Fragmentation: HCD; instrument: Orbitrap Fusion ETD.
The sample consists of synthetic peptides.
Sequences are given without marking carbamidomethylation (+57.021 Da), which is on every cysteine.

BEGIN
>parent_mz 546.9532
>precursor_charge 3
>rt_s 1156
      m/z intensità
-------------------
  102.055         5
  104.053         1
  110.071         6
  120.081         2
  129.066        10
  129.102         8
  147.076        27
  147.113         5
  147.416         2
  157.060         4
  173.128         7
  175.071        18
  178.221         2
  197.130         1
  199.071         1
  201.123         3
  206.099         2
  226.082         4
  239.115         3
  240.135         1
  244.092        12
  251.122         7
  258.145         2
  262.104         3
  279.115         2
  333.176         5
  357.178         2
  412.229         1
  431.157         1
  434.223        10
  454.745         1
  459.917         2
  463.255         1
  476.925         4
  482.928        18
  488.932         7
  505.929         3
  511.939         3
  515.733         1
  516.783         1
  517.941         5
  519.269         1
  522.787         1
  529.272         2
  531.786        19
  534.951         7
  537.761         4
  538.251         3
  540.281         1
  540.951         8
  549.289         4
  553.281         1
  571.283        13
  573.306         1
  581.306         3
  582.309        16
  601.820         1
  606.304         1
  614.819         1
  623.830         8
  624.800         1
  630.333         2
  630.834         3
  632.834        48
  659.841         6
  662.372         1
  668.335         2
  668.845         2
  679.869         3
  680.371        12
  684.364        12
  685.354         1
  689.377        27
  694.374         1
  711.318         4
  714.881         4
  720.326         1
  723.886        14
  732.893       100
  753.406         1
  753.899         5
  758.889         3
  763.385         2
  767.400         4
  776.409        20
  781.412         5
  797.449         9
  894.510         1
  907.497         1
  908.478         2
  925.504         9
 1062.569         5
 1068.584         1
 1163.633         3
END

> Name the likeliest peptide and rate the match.
SSSLTTHQIIHTGEK [almost certain, 99%]

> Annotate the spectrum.
y13++ (732.893), y11++ (632.834), y12++ (689.377), a2+ (147.076), y14++ (776.409), y9++ (531.786), b2+ (175.071), y10++ (582.309), y13-H2O++ (723.886), y5+ (571.283), y12-H2O++ (680.371), y6+ (684.364), b3-H2O+ (244.092), y4+ (434.223), y7+ (797.449), y8+ (925.504), p-H2O+++ (540.951), y11-H2O++ (623.830), y1-H2O+ (129.102), y13+++ (488.932), int. SL-CO (173.128), immonium H (110.071), immonium E (102.055), y1+ (147.113), y14+++ (517.941), y9+ (1062.569), y3+ (333.176), b2-H2O+ (157.060), y14-H2O++ (767.400), b3+ (262.104), int. TH (239.115), int. SL (201.123), y8-NH3+ (908.478), b4-H2O+ (357.178), y12+++ (459.917), y2-H2O+ (258.145), y9-H2O++ (522.787), y10-H2O++ (573.306), y8-NH3++ (454.745), y8-H2O+ (907.497), y8++ (463.255)